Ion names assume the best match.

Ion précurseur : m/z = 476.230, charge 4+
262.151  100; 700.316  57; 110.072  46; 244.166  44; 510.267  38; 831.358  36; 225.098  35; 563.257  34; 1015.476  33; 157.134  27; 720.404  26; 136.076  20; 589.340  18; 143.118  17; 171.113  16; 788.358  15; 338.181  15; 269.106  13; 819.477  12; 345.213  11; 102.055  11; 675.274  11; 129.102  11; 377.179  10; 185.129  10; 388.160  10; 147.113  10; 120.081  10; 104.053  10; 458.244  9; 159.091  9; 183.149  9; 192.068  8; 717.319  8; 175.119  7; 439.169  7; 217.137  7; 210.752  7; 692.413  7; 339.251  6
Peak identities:
175.12  y1 +R
262.15  y2 +S
377.18  y3 +D
563.26  y4 +W
700.32  y5 +H
831.36  y6 +M
1015.48  y8 +AL
338.18  b3 +ISH
717.32  b6 +YSE
788.36  b7 +A
143.12  int. AV-CO
157.13  int. AL-CO
171.11  int. AV
185.13  int. AL
225.10  int. SH
269.11  int. MH
388.16  int. SHY
439.17  int. HWD
102.06  immonium E
104.05  immonium M
110.07  immonium H
136.08  immonium Y
159.09  immonium W
Top candidate: ISHYSEAVALMHWDSR (99%)
Modifications: none; Chemical formula: C84H124N24O25S; Calculated monoisotopic mass: 1900.8890 Da; Backbone bonds with an ion: 10 of 15; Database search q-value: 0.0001; Protein: Carboxypeptidase 1 (ypwA, P50848); Species: Bacillus subtilis; Observed mass: 1900.891 Da

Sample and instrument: The sample under study is from Bacillus subtilis subsp. subtilis str. 168. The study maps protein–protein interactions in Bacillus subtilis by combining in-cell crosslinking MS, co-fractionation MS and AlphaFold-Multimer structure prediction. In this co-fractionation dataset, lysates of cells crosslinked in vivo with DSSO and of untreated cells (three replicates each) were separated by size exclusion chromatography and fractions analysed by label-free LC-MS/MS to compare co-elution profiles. Sample details: strain: 168. Proteolysis: trypsin. The mass spectrometer used for acquisition was Q Exactive.